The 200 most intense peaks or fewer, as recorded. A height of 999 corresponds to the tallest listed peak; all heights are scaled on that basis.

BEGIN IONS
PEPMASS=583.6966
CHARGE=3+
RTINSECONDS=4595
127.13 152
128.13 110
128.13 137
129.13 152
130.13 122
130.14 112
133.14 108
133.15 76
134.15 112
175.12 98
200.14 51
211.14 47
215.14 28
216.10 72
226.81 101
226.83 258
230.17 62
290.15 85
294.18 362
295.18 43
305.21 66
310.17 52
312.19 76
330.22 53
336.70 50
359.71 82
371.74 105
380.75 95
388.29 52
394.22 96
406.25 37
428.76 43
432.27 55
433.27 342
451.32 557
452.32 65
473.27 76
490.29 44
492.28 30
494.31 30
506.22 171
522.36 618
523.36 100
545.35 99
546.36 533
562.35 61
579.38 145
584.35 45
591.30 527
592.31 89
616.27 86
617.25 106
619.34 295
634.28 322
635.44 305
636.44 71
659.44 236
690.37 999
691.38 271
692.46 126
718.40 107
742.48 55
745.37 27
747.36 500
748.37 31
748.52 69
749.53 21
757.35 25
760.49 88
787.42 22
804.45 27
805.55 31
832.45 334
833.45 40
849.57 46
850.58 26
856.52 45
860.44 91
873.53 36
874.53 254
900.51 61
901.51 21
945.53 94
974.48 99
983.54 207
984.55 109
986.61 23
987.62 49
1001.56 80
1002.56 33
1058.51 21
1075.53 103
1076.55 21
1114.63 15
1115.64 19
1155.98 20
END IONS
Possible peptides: {"[+304.2071]-NGDVPLTIIAK[+304.2071]": 0.99}
PTMs: a TMTpro tag on the N-terminus and a TMTpro tag on K11; Precursor mass error: -0.8 ppm; From protein: Predicted permease YjgP/YjgQ family (Bd2471, Q6MKD0); Position in protein: 186-196; Taxon: Bdellovibrio bacteriovorus; Precursor neutral mass: 1748.068 Da; Stretches of unproven order: N1-D3
Fragment matches:
  127.13 tag reporter
  128.13 tag reporter
  128.13 tag reporter
  129.13 tag reporter
  130.13 tag reporter
  130.14 tag reporter
  133.14 tag reporter
  133.15 tag reporter
  134.15 tag reporter
  294.18 int PLT-H2O
  295.18 int PLT-H2O M+1
  305.21 tag ion
  312.19 int PLT
  451.32 y1
  452.32 y1 M+1
  522.36 y2
  523.36 y2 M+1
  591.30 b3
  592.31 b3 M+1
  635.44 y3
  636.44 y3 M+1
  690.37 b4
  691.38 b4 M+1
  748.52 y4
  749.53 y4 M+1
  787.42 b5
  849.57 y5
  850.58 y5 M+1
  900.51 b6
  901.51 b6 M+1
  983.54 b7-H2O
  984.55 b7-H2O M+1
  1001.56 b7
  1002.56 b7 M+1
  1114.63 b8
  1115.64 b8 M+1

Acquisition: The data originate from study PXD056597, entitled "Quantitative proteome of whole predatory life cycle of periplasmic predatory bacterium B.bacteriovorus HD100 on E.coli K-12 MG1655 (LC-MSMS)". This one is from Bdellovibrio bacteriovorus HD100. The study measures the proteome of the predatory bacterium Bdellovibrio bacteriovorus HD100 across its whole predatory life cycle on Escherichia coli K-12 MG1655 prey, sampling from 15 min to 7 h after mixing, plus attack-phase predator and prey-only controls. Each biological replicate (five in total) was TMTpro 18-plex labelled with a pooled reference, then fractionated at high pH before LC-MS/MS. Experimental condition: strain: HD100 and K-12 MG1655; material: cell pellet; genotype: wild type; medium: Ca/HEPES buffer. The protease used was trypsin. The data come from Orbitrap Fusion Lumos.